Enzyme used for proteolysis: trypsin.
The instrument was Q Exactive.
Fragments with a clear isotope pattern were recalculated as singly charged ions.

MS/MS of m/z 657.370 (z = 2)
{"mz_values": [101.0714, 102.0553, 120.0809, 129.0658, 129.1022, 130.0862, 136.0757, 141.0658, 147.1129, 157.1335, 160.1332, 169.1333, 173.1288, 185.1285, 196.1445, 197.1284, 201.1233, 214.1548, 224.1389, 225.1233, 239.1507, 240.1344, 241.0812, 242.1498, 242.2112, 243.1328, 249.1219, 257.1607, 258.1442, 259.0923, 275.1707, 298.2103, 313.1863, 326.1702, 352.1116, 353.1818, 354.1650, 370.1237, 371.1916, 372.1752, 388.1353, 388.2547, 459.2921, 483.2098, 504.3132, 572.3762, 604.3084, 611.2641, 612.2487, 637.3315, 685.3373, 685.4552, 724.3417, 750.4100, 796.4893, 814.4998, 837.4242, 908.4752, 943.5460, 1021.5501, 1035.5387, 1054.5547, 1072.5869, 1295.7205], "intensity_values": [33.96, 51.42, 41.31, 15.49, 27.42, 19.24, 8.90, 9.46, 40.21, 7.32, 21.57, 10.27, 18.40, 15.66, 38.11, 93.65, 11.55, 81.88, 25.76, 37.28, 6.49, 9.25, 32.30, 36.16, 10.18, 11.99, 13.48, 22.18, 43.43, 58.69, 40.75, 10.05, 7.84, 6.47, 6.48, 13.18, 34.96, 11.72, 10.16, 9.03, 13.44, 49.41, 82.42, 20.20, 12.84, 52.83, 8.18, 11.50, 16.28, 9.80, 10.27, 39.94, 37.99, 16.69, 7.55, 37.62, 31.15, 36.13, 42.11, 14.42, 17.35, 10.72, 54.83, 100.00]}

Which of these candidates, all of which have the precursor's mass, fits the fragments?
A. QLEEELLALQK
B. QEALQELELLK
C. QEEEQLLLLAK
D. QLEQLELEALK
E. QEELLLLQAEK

A fits best. Tally of matched b and y ions: 11 for A, 2 for B, 1 for C, 6 for D and 2 for E.

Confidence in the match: confident
Explained peaks:
101.07,a1
102.06,E immonium
129.10,y1-H2O
130.09,y1-NH3
147.11,y1
157.13,int LA-CO
185.13,int LA
214.15,a2
224.14,b2-H2O
225.12,b2-NH3
241.08,int EE-H2O
242.15,b2
243.13,int LE
257.16,y2-H2O
258.14,y2-NH3
259.09,int EE
275.17,y2
298.21,int LLA
313.19,int ALQ
353.18,b3-H2O
354.17,b3-NH3
370.12,int EEE-H2O
371.19,b3
372.18,int LEE
388.14,int EEE
388.25,y3
459.29,y4
483.21,b4-NH3
572.38,y5
611.26,b5-H2O
612.25,b5-NH3
685.46,y6
796.49,y7-H2O
814.50,y7
908.48,b8-H2O
943.55,y8
1021.55,b9-H2O
1072.59,y9